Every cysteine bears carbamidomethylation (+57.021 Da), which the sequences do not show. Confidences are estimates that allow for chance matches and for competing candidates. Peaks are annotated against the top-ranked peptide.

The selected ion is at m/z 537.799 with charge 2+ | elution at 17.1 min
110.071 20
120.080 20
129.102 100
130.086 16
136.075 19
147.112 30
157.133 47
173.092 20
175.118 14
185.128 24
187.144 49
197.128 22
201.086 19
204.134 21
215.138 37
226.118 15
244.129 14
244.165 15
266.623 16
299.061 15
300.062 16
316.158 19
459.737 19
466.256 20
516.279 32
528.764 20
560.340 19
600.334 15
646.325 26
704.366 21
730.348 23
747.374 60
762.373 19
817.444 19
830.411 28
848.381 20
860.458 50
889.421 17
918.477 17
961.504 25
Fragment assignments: 747.374 is y6+, 860.458 is y7+, 187.144 is a2+, 215.138 is b2+, 646.325 is y5+, 961.504 is y8+, 730.348 is y6-NH3+, 197.128 is b2-H2O+, 175.118 is y1+
Putative peptide: ITITNEK(carb)GR
Assignment confidence: 0.90
Close rivals: none
Mods: carbamylation on K7
Molecular formula: C44H79N15O16
Share of listed intensity explained: 30%
Bond coverage: 5 of 8
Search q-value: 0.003
Observed mass: 1073.583 Da

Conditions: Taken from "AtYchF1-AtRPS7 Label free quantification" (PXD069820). Origin (species): Arabidopsis thaliana. Conditions of this sample: material: whole seedlings; time: 11 days old. Digest: trypsin. Setup: Orbitrap Fusion Lumos, HCD.